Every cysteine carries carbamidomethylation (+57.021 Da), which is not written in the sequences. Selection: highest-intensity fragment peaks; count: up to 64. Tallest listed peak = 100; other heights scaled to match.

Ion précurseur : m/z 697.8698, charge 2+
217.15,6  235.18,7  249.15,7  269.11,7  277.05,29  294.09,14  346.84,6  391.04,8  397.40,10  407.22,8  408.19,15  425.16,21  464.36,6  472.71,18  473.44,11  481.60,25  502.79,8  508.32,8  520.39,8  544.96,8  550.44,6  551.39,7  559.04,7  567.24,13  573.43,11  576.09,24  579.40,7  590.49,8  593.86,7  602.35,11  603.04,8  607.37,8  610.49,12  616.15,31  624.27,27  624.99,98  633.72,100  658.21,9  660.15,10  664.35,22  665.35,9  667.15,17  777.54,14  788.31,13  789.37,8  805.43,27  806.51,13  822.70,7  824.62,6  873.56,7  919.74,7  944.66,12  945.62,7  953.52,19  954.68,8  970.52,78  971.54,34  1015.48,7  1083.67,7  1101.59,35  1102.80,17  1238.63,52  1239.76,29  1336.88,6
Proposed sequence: RHMPGLIRATNE - almost certain
Mods: none | Elemental formula: C58H99N21O17S | Calculated monoisotopic mass: 1393.7249 Da | Precursor mass error: +0.1 ppm | Bonds covered: 7 of 11 | Protein match: Inorganic pyrophosphatase (ppa1, P19117) | Protein's organism: Schizosaccharomyces pombe
Annotation:
| m/z | ion |
|---|---|
| 277.05 | b2-NH3 |
| 294.09 | b2 |
| 346.84 | b6 2+ |
| 407.22 | b3-H2O |
| 408.19 | b3-NH3 |
| 425.16 | b3 |
| 579.40 | b5 |
| 664.35 | a6 |
| 788.31 | b7-NH3 |
| 789.37 | b7-NH3 M+1 |
| 805.43 | b7 |
| 806.51 | b7 M+1 |
| 873.56 | y8 |
| 953.52 | y9-NH3 |
| 954.68 | y9-NH3 M+1 |
| 970.52 | y9 |
| 971.54 | y9 M+1 |
| 1015.48 | b9-NH3 |
| 1083.67 | y10-H2O |
| 1101.59 | y10 |
| 1238.63 | y11 |
| 1239.76 | y11 M+1 |

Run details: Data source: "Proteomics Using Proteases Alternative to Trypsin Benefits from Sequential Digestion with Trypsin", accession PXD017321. Source species: Schizosaccharomyces pombe OY26. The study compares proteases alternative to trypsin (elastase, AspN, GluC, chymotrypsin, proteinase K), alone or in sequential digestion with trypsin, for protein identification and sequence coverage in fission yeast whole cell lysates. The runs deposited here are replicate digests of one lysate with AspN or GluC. Recorded for this sample: strain: oy26; material: whole cell lysate; extract: in-gel digest with GluC. Enzyme used for proteolysis: Glu-C. Which instrument and fragmentation? LTQ Orbitrap Elite and CID. Expect fragment mass errors of up to 0.5 m/z.